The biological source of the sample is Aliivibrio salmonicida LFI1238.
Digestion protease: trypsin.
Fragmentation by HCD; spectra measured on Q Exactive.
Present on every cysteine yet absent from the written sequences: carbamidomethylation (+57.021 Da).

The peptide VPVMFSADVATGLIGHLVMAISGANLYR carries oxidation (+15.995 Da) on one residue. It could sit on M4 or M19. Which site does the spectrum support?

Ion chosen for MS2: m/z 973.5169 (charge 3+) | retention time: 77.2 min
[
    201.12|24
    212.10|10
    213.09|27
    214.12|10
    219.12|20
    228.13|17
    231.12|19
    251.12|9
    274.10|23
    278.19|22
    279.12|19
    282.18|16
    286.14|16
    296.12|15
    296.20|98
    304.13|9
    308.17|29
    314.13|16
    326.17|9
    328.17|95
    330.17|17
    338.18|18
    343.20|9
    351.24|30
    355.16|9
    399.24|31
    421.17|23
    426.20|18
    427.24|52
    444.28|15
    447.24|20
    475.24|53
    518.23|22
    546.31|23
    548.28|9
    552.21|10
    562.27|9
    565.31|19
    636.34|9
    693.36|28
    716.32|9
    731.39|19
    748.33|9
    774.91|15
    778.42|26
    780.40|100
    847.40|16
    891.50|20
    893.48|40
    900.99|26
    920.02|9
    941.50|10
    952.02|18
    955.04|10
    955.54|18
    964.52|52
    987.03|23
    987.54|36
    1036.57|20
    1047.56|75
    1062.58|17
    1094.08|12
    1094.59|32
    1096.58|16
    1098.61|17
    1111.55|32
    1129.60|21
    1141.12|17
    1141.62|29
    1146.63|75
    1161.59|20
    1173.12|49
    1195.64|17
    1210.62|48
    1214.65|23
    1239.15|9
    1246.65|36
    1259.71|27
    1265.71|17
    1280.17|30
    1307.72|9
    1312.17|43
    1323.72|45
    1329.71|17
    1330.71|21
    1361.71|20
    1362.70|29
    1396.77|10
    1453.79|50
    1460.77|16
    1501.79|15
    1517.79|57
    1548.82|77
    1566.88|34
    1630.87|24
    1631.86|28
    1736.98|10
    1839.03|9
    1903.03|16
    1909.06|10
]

A modification at M19 accounts for b4+ at 427.24, y23++ at 1173.12 and y14+ at 1517.79, whereas one at M4 does not. So it is M19: VPVMFSADVATGLIGHLVM[Oxidation]AISGANLYR.

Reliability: 0.99
Fragment ions:
| m/z | ion |
|---|---|
| 274.10 | SAD internal |
| 278.19 | b3-H2O+ |
| 286.14 | ADV internal |
| 296.20 | b3+ |
| 308.17 | IGH internal |
| 328.17 | PVM internal |
| 338.18 | y2+ |
| 343.20 | ATGL internal |
| 399.24 | a4+ |
| 421.17 | FSAD internal |
| 427.24 | b4+ |
| 447.24 | y8++ |
| 475.24 | PVMF internal |
| 548.28 | y4-NH3+ |
| 562.27 | PVMFS internal |
| 565.31 | y4+ |
| 636.34 | y5+ |
| 693.36 | y6+ |
| 780.40 | y7+ |
| 847.40 | b8+ |
| 893.48 | y8+ |
| 900.99 | y17++ |
| 955.04 | y19-CH4SO++ |
| 955.54 | y19-CH4SO++ M+1 |
| 964.52 | y9+ |
| 987.03 | y19++ |
| 987.54 | y19++ M+1 |
| 1036.57 | y20++ |
| 1047.56 | y10-CH4SO+ |
| 1094.08 | y21++ |
| 1111.55 | y10+ |
| 1129.60 | y22++ |
| 1141.12 | y23-CH4SO++ |
| 1141.62 | y23-CH4SO++ M+1 |
| 1146.63 | y11-CH4SO+ |
| 1173.12 | y23++ |
| 1210.62 | y11+ |
| 1214.65 | y24-CH4SO++ |
| 1246.65 | y24++ |
| 1259.71 | y12-CH4SO+ |
| 1280.17 | y25-CH4SO++ |
| 1312.17 | y25++ |
| 1323.72 | y12+ |
| 1329.71 | y26-CH4SO++ |
| 1361.71 | y26++ |
| 1396.77 | y13-CH4SO+ |
| 1453.79 | y14-CH4SO+ |
| 1460.77 | y13+ |
| 1517.79 | y14+ |
| 1566.88 | y15-CH4SO+ |
| 1630.87 | y15+ |
| 1736.98 | y17-CH4SO+ |
| 1909.06 | y19-CH4SO+ |